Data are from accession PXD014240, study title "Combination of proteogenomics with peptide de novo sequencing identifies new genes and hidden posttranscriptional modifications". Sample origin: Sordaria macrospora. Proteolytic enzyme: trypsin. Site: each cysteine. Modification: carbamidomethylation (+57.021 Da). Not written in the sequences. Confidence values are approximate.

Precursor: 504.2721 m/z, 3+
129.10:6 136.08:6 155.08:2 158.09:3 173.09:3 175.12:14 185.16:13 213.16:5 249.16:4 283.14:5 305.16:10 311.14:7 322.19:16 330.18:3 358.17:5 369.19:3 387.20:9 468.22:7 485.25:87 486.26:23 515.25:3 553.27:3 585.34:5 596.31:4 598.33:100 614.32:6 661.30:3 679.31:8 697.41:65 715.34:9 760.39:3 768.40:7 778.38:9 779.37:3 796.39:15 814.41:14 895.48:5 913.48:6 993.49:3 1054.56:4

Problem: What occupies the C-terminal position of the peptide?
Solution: R = arginine.

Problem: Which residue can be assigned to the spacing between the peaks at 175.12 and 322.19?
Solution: The spacing of 147.07 matches phenylalanine (F), whose residue mass is 147.07.

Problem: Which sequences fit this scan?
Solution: EAQKGGSGVVIYFR
Match confidence: firm
Could also be: none close

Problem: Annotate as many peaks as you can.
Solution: Y immonium (136.08), y1-NH3+ (158.09), a2+ (173.09), y1+ (175.12), int VI-CO (185.16), int VI (213.16), y2-NH3+ (305.16), b3-H2O+ (311.14), y2+ (322.19), int KGGS (330.18), b8++ (358.17), y3-NH3+ (468.22), y3+ (485.25), b6-H2O+ (553.27), y4+ (598.33), y5+ (697.41), b8+ (715.34), b9-H2O+ (796.39), b9+ (814.41), b10+ (913.48), y10+ (1054.56)

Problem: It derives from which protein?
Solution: GTP cyclohydrolase II (SMACR_07018, A0A8S8ZCW7), residues 364 to 377.

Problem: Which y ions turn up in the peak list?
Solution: y1, y2, y3, y4, y5 and y10.